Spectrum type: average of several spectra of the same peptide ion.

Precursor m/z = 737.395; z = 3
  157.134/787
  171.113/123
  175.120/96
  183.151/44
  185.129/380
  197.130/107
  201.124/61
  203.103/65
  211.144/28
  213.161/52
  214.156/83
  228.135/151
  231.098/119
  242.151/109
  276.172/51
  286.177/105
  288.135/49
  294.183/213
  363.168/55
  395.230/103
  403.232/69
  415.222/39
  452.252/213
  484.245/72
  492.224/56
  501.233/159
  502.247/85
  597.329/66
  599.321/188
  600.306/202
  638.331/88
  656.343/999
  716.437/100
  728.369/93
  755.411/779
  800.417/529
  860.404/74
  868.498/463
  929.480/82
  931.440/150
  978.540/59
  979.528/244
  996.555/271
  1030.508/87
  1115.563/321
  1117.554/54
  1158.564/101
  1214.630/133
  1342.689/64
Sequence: AITESLKEGDAVQLVGFGTFK
Confidence in the match: confident, 99%
Elemental formula: C100H160N24O32
Monoisotopic mass: 2209.1630 Da
Backbone bonds with an ion: 12 of 20
Protein: DNA-binding protein HU-alpha (hupA, P0ACF0)
Position in protein: 31-51
Protein's organism: Escherichia coli
Peak assignments: 157.134 -> a2; 171.113 -> internal AV; 185.129 -> b2; 201.124 -> internal SL; 203.103 -> internal TE-CO; 213.161 -> internal LV; 214.156 -> internal QL-CO; 228.135 -> internal VQ; 231.098 -> internal TE; 242.151 -> internal QL; 276.172 -> y2-H2O; 286.177 -> b3; 294.183 -> y2; 363.168 -> internal GFGT; 395.230 -> y3; 415.222 -> b4; 452.252 -> y4; 484.245 -> b5-H2O; 597.329 -> b6-H2O; 599.321 -> y5; 638.331 -> y6-H2O; 656.343 -> y6; 755.411 -> y7; 868.498 -> y8; 978.540 -> y9-H2O; 979.528 -> y9-NH3; 996.555 -> y9; 1115.563 -> b11; 1214.630 -> b12; 1342.689 -> b13

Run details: Species: Escherichia coli. Acquired with HCD fragmentation.